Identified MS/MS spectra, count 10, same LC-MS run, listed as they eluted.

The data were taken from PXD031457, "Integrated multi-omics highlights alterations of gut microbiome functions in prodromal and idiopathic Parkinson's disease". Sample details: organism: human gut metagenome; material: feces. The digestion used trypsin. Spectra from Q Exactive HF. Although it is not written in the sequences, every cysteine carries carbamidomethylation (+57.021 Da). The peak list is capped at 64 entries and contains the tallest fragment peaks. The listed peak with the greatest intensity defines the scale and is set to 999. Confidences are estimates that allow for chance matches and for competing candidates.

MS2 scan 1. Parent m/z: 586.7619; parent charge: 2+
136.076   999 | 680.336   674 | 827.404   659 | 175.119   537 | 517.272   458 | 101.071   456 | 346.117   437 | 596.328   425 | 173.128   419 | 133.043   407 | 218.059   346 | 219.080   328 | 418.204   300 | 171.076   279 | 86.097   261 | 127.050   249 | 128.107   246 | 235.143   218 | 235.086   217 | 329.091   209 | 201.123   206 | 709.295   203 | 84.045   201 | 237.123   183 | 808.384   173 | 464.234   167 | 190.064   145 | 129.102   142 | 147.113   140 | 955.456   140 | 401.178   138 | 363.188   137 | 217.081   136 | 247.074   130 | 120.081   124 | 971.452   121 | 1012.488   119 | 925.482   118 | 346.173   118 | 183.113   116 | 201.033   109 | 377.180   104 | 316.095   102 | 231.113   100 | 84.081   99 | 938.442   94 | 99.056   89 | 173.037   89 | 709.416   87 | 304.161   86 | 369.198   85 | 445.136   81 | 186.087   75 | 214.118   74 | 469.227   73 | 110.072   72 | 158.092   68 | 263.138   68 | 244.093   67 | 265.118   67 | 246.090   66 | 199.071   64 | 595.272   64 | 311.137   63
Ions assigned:
| m/z | ion |
|---|---|
| 84.045 | immonium E-H2O |
| 101.071 | immonium Q |
| 120.081 | immonium F |
| 133.043 | a1 |
| 136.076 | immonium Y |
| 158.092 | y1-NH3 |
| 175.119 | y1 |
| 186.087 | int. GQ |
| 190.064 | a2 |
| 214.118 | int. VN |
| 218.059 | b2 |
| 235.143 | int. YV-CO |
| 244.093 | int. NE |
| 263.138 | int. YV |
| 304.161 | y2 |
| 311.137 | int. FY |
| 329.091 | b3-NH3 |
| 346.117 | b3 |
| 377.180 | int. YVN |
| 401.178 | y3-NH3 |
| 418.204 | y3 |
| 469.227 | y7-H2O(2+) |
| 517.272 | y4 |
| 680.336 | y5 |
| 827.404 | y6 |
| 938.442 | y7-NH3 |
| 955.456 | y7 |
| 1012.488 | y8 |
Best hit: CGQFYVNER
P(correct): 99%
Molecular formula: C50H73N15O16S
Monoisotopic mass: 1171.5080 Da
Bond coverage: 8 of 8
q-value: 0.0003

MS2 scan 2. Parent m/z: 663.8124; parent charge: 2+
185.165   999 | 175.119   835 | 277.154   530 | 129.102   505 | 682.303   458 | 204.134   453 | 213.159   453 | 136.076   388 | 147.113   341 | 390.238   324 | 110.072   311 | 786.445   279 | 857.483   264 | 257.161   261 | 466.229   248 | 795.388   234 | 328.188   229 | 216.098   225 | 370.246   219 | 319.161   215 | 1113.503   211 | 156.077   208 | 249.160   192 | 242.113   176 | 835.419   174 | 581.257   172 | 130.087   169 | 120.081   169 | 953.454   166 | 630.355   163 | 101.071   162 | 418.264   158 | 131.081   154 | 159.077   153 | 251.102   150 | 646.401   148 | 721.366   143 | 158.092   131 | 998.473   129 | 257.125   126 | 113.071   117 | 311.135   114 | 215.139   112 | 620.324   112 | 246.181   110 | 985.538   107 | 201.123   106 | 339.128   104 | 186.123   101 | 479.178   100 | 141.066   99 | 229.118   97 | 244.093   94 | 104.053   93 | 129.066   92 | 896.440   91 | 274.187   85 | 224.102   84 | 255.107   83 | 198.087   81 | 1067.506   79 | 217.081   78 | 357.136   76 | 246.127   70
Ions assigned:
| m/z | ion |
|---|---|
| 120.081 | immonium F |
| 129.102 | y1-H2O |
| 130.087 | y1-NH3 |
| 131.081 | a2 |
| 141.066 | b2-H2O |
| 147.113 | y1 |
| 159.077 | b2 |
| 186.123 | y2-H2O |
| 204.134 | y2 |
| 242.113 | b3-H2O |
| 319.161 | y3 |
| 357.136 | b4-NH3 |
| 466.229 | y4 |
| 479.178 | int. TDFD |
| 581.257 | y5 |
| 682.303 | y6 |
| 795.388 | y7 |
| 896.440 | y8 |
| 953.454 | y9 |
| 1067.506 | y10 |
Best hit: GTTNGTITDFDGK
P(correct): 99%
Molecular formula: C55H87N15O23
Monoisotopic mass: 1325.6099 Da
Bond coverage: 11 of 12
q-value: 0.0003
Probably co-isolated: VLDYNTSDTAVK/2 at m/z 663.33, with b2 213.159, y2 246.181, b3 328.188, y4 418.264, y6 620.324, y8 835.419, y9 998.473, y10 1113.503

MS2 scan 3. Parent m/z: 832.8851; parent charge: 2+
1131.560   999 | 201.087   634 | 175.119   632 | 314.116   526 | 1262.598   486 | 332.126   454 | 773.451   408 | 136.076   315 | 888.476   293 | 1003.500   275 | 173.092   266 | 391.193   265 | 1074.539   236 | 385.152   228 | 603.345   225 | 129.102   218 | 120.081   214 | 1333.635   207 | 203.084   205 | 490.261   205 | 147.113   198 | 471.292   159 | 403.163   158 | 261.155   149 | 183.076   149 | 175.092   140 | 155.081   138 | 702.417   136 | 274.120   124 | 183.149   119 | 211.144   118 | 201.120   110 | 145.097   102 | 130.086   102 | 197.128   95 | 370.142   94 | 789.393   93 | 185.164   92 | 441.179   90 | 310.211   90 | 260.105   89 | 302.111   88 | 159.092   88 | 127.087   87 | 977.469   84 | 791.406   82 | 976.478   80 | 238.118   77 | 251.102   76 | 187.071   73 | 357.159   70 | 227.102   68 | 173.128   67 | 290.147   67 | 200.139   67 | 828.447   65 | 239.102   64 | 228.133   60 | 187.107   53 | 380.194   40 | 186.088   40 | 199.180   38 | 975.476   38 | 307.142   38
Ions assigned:
| m/z | ion |
|---|---|
| 173.092 | a2 |
| 175.119 | y1 |
| 183.076 | b2-H2O |
| 187.071 | int. AD |
| 201.087 | b2 |
| 203.084 | int. AM |
| 260.105 | int. AMG |
| 274.120 | int. AMA |
| 290.147 | y2 |
| 314.116 | b3-H2O |
| 332.126 | b3 |
| 385.152 | b4-H2O |
| 391.193 | y3 |
| 403.163 | b4 |
| 490.261 | y4 |
| 603.345 | y5 |
| 702.417 | y6 |
| 773.451 | y7 |
| 888.476 | y8 |
| 1003.500 | y9 |
| 1074.539 | y10 |
| 1131.560 | y11 |
| 1262.598 | y12 |
| 1333.635 | y13 |
Best hit: EAMAMGADDAVLVTDR
P(correct): 99%
Molecular formula: C67H113N19O26S2
Monoisotopic mass: 1663.7546 Da
Bond coverage: 14 of 15
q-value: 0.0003

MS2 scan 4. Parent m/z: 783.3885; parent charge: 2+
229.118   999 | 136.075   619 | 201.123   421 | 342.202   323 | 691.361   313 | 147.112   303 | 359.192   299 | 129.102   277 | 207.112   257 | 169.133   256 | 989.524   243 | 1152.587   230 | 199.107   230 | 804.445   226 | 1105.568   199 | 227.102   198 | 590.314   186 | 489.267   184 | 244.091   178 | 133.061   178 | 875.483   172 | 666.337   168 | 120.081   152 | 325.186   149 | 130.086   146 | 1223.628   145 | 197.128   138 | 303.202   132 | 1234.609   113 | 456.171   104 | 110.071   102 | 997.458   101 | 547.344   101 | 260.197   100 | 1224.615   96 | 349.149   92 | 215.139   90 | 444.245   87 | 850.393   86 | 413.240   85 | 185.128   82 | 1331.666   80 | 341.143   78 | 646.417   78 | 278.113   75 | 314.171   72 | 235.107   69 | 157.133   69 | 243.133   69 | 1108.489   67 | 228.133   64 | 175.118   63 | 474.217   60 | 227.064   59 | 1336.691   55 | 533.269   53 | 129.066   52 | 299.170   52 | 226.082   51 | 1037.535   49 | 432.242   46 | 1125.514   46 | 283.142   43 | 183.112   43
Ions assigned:
| m/z | ion |
|---|---|
| 129.102 | y1-H2O |
| 130.086 | y1-NH3 |
| 136.075 | immonium Y |
| 147.112 | y1 |
| 207.112 | a2 |
| 235.107 | b2 |
| 260.197 | y2 |
| 341.143 | int. PEN |
| 456.171 | int. PEND |
| 547.344 | y5 |
| 646.417 | y6 |
| 666.337 | y12(2+) |
| 1105.568 | y10 |
| 1234.609 | y11 |
| 1331.666 | y12 |
Best hit: AYPENDTEVSSLLK
P(correct): 99%
Molecular formula: C68H108N16O26
Monoisotopic mass: 1564.7621 Da
Bond coverage: 7 of 13
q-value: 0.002
Probably co-isolated: VELAYNALTTGEGVK/2 at m/z 782.92, with b2 229.118, y3 303.202, b3 342.202, b4 413.240, y4 432.242, y5 489.267, y6 590.314, y7 691.361, y8 804.445, y9 875.483, y10 989.524, y11 1152.587, y12 1223.628

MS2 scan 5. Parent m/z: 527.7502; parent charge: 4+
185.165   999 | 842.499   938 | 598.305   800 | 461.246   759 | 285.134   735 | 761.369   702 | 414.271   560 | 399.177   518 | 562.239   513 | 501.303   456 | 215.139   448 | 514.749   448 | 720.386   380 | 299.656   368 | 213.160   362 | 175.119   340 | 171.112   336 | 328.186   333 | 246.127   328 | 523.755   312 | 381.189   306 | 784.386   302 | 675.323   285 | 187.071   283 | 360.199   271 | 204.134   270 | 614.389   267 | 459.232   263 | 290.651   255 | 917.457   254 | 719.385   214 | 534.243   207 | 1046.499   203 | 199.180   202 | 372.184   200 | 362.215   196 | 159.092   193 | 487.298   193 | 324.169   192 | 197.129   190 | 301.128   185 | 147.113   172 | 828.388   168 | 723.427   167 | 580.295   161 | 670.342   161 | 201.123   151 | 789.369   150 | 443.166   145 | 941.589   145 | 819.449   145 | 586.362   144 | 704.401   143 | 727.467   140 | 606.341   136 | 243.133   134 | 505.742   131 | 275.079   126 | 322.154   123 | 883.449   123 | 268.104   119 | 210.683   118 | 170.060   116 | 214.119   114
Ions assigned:
| m/z | ion |
|---|---|
| 175.119 | y1 |
| 187.071 | int. EG |
| 215.139 | int. IE-CO |
| 243.133 | int. IE |
| 275.079 | int. NC |
| 285.134 | b2 |
| 290.651 | y5-H2O(2+) |
| 299.656 | y5(2+) |
| 301.128 | int. YH |
| 360.199 | y3 |
| 372.184 | y6-H2O(2+) |
| 381.189 | y6(2+) |
| 399.177 | b3 |
| 459.232 | y8(2+) |
| 461.246 | y4 |
| 514.749 | y9-H2O(2+) |
| 523.755 | y9(2+) |
| 534.243 | a4 |
| 562.239 | b4 |
| 580.295 | y10(2+) |
| 598.305 | y5 |
| 675.323 | b5 |
| 761.369 | y6 |
| 789.369 | b6 |
| 917.457 | y8 |
| 1046.499 | y9 |
Best hit: FHNYINCIEGVYHTGQR
P(correct): 99%
Molecular formula: C93H134N28O27S
Monoisotopic mass: 2106.9694 Da
Bond coverage: 13 of 16
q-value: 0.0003
Probably co-isolated: IVDLISPIGK/2 at m/z 527.83, with y1 147.113, y2 204.134, b2 213.160, b3 328.186, y4 414.271, y5 501.303, y6 614.389, y7 727.467, y8 842.499

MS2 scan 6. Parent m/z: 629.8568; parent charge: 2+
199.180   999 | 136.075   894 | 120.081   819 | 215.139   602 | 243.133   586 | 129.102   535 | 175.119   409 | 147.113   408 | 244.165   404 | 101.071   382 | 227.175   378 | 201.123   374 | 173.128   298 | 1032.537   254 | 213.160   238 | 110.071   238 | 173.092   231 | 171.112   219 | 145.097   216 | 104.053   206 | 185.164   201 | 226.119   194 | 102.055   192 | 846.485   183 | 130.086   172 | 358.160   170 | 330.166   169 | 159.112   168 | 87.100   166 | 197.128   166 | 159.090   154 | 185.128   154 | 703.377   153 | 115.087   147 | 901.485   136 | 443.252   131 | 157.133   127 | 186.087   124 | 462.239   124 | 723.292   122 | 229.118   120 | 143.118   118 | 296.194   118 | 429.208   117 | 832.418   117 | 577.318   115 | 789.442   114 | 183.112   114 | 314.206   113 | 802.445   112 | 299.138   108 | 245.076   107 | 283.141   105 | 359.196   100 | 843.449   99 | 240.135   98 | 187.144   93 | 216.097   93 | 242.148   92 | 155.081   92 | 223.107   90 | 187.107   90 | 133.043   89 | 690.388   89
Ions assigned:
| m/z | ion |
|---|---|
| 101.071 | immonium Q |
| 102.055 | immonium E |
| 104.053 | immonium M |
| 129.102 | y1-H2O |
| 130.086 | y1-NH3 |
| 147.113 | y1 |
| 199.180 | a2 |
| 227.175 | b2 |
| 244.165 | y2 |
| 296.194 | b3-H2O |
| 314.206 | b3 |
| 330.166 | int. SLE |
| 443.252 | int. LSLE |
| 462.239 | y4 |
| 703.377 | y6 |
| 832.418 | y7 |
| 1032.537 | y9 |
Best hit: ILSLELQSMPK
P(correct): 99%
Molecular formula: C56H99N13O17S
Monoisotopic mass: 1257.7003 Da
Bond coverage: 7 of 10
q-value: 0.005

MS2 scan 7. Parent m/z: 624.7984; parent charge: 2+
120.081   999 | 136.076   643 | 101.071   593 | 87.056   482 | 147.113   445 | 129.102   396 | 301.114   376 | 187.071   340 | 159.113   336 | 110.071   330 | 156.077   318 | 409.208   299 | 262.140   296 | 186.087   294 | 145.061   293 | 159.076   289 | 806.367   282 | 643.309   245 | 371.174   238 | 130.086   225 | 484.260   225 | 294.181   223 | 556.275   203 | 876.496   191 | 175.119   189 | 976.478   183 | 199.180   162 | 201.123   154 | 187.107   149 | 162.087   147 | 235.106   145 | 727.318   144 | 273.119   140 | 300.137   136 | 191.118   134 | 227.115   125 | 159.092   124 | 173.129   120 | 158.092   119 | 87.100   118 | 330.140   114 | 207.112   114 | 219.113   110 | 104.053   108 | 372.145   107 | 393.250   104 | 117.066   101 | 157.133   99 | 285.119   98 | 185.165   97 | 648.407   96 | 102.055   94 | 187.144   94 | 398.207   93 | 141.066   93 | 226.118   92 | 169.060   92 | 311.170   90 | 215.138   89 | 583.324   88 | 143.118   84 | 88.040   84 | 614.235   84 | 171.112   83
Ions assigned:
| m/z | ion |
|---|---|
| 88.040 | immonium D |
| 101.071 | immonium Q |
| 117.066 | a2 |
| 120.081 | immonium F |
| 129.102 | y1-H2O |
| 130.086 | y1-NH3 |
| 136.076 | immonium Y |
| 145.061 | b2 |
| 147.113 | y1 |
| 262.140 | y2 |
| 273.119 | b3 |
| 330.140 | b4 |
| 409.208 | y3 |
| 556.275 | y4 |
| 643.309 | y5 |
| 806.367 | y6 |
| 976.478 | y8 |
Best hit: SGQGLYSFFDK
P(correct): 99%
Molecular formula: C58H81N13O18
Monoisotopic mass: 1247.5823 Da
Bond coverage: 9 of 10
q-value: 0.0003

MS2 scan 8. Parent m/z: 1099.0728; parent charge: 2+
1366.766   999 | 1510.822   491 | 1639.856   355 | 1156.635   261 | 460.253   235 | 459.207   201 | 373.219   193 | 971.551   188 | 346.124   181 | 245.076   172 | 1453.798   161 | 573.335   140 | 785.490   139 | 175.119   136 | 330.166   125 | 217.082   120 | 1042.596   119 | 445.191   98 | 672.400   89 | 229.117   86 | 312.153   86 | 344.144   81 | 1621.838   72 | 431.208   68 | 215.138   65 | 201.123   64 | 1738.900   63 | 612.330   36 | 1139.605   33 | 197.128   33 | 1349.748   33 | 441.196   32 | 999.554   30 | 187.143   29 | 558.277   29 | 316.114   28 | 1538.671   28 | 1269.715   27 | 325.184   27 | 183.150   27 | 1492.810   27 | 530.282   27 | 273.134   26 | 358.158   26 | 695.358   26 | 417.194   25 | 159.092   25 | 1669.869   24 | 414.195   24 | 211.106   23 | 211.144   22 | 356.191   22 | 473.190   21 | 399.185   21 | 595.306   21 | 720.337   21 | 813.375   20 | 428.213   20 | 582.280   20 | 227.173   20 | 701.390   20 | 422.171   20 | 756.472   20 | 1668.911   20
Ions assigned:
| m/z | ion |
|---|---|
| 175.119 | y1 |
| 183.150 | int. PI-CO |
| 187.143 | a2 |
| 197.128 | b2-H2O |
| 201.123 | int. LS |
| 211.106 | int. EV-H2O |
| 211.144 | int. PI |
| 215.138 | b2 |
| 217.082 | int. TD |
| 229.117 | int. EV |
| 245.076 | int. DE |
| 312.153 | b3-H2O |
| 325.184 | int. PIN |
| 330.166 | b3 |
| 344.144 | int. DEV |
| 346.124 | int. TDE |
| 356.191 | y3-NH3 |
| 358.158 | int. EVE |
| 373.219 | y3 |
| 441.196 | b4-H2O |
| 445.191 | int. TDEV |
| 459.207 | b4 |
| 460.253 | y4 |
| 473.190 | int. DEVE |
| 530.282 | a5 |
| 558.277 | b5 |
| 573.335 | y5 |
| 672.400 | y6 |
| 785.490 | y7 |
| 971.551 | y9 |
| 1042.596 | y10 |
| 1139.605 | y11-NH3 |
| 1156.635 | y11 |
| 1269.715 | y12 |
| 1349.748 | y13-NH3 |
| 1366.766 | y13 |
| 1453.798 | y14 |
| 1492.810 | y15-H2O |
| 1510.822 | y15 |
| 1621.838 | y16-H2O |
| 1639.856 | y16 |
Best hit: LTDEVEGSPINAGELVLSPTR
P(correct): 99%
Molecular formula: C94H157N25O35
Monoisotopic mass: 2196.1274 Da
Bond coverage: 17 of 20
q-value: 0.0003

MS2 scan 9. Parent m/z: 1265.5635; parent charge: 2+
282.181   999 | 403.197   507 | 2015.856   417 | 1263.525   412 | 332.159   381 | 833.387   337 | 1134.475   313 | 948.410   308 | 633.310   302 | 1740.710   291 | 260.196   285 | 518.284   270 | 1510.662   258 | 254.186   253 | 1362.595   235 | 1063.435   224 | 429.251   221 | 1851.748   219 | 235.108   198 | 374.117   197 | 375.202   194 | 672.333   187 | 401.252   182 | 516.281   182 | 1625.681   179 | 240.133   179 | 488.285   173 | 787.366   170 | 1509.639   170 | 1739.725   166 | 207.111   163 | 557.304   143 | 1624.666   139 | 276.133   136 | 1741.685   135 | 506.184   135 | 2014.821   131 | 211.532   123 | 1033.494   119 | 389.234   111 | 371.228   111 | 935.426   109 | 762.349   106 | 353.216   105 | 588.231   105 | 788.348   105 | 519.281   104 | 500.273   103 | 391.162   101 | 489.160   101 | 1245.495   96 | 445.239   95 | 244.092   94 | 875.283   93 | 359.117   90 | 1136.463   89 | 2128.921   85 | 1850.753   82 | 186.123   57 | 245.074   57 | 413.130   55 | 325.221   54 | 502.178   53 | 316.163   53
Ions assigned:
| m/z | ion |
|---|---|
| 207.111 | a2 |
| 235.108 | b2 |
| 240.133 | int. APA |
| 244.092 | int. QD |
| 245.074 | int. ED |
| 260.196 | y2 |
| 276.133 | int. FQ |
| 282.181 | int. PAI |
| 332.159 | b3 |
| 353.216 | int. APAI |
| 359.117 | int. QDD |
| 371.228 | y3-H2O |
| 374.117 | int. EDE |
| 375.202 | a4 |
| 389.234 | y3 |
| 391.162 | int. FQD |
| 403.197 | b4 |
| 429.251 | int. PAIF |
| 488.285 | a5 |
| 500.273 | y4-H2O |
| 506.184 | int. FQDD |
| 516.281 | b5 |
| 518.284 | y4 |
| 557.304 | int. PAIFQ |
| 633.310 | y5 |
| 672.333 | int. PAIFQD |
| 762.349 | y6 |
| 833.387 | y7 |
| 948.410 | y8 |
| 1063.435 | y9 |
| 1134.475 | y10 |
| 1245.495 | y11-H2O |
| 1263.525 | y11 |
| 1362.595 | y12 |
| 1509.639 | y13 |
| 1624.666 | y14 |
| 1625.681 | y14 iso1 |
| 1739.725 | y15 |
| 1850.753 | y16-NH3 |
| 2014.821 | y17 |
Best hit: YAPAIFQDDFVEADDAEDEEIK
P(correct): 99%
Molecular formula: C112H160N24O43
Monoisotopic mass: 2529.1071 Da
Bond coverage: 18 of 21
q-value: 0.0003

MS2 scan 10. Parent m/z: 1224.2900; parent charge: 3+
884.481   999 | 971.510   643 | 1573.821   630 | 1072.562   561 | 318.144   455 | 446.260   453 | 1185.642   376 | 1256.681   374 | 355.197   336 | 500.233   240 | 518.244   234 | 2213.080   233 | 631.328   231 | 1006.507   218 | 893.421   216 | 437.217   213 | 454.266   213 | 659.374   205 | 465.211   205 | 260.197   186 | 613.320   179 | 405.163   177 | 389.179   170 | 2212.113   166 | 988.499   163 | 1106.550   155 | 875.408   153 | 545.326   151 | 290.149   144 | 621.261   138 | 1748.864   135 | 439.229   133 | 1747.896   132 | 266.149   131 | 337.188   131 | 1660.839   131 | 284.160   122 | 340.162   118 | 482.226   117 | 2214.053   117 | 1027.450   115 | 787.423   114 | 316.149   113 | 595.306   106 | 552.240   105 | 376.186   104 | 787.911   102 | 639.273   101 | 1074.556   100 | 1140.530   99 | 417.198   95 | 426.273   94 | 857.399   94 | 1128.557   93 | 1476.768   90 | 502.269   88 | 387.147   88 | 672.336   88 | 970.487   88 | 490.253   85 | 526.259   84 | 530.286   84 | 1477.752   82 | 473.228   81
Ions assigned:
| m/z | ion |
|---|---|
| 260.197 | y2 |
| 266.149 | int. PVS-H2O |
| 284.160 | int. PVS |
| 316.149 | int. SDL |
| 318.144 | int. PGY |
| 340.162 | int. PQN |
| 355.197 | int. PVSA |
| 376.186 | int. IFD |
| 387.147 | b4-H2O |
| 389.179 | int. PGYA |
| 405.163 | b4 |
| 417.198 | int. TSDL |
| 439.229 | int. PQNV |
| 446.260 | y4 |
| 454.266 | int. PVSAV |
| 465.211 | int. PGYF |
| 490.253 | a5 |
| 500.233 | b5-H2O |
| 502.269 | int. PGYAL |
| 518.244 | b5 |
| 545.326 | y5 |
| 613.320 | b6-H2O |
| 631.328 | b6 |
| 639.273 | int. PGYFSS |
| 659.374 | y6 |
| 787.423 | y7 |
| 875.408 | b8-H2O |
| 884.481 | y8 |
| 893.421 | b8 |
| 971.510 | y9 |
| 988.499 | b9-H2O |
| 1006.507 | b9 |
| 1072.562 | y10 |
| 1106.550 | y21(2+) |
| 1185.642 | y11 |
| 1256.681 | y12 |
| 1476.768 | y14 |
| 1573.821 | y15 |
| 1660.839 | y16 |
| 1747.896 | y17 |
| 2212.113 | y21 |
Best hit: TTSDLIFDLPVSAVPGYFSSPGYALTSPQNVGELK
P(correct): 99%
Molecular formula: C168H256N38O54
Monoisotopic mass: 3669.8454 Da
Bond coverage: 20 of 34
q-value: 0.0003